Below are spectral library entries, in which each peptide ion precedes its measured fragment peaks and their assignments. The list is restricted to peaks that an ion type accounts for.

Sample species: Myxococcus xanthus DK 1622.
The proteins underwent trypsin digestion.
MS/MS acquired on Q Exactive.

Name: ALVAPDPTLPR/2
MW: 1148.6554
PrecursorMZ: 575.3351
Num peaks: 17
86.097 23 Imm-L/I
157.134 39 a2
171.113 6 VA internal
175.119 5 y1
185.092 5 PD-28 internal
185.128 75 b2
213.087 15 PD internal
272.171 7 y2
284.197 45 b3
292.181 12 y5^2+
355.233 5 b4
398.221 15 y7^2+
583.356 100 y5
698.380 8 y6
795.436 43 y7
866.472 16 y8
965.537 9 y9
Posterior probability: 0.99

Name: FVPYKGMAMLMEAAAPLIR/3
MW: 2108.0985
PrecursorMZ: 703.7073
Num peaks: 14
169.134 32 VP-28 internal
175.119 55 y1
186.124 20 KG internal
197.129 22 VP internal
219.149 100 a2
247.145 30 b2
261.091 11 ME internal
498.338 83 y4
569.378 51 y5
640.415 79 y6
711.449 75 y7
840.496 70 y8
971.535 35 y9
1025.494 11 b9
Posterior probability: 0.99

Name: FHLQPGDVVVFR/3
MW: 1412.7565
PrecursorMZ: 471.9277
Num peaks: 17
101.072 30 Imm-Q
110.072 53 Imm-H
120.081 83 Imm-F
175.119 83 y1
242.150 16 LQ internal
270.107 41 PGD internal
285.135 64 b2
305.162 22 y2-17
322.187 36 y2
398.221 32 b3
421.257 100 y3
520.326 92 y4
526.278 62 b4
619.390 21 y5
734.416 20 y6
795.372 26 b7
894.446 13 b8
Posterior probability: 0.99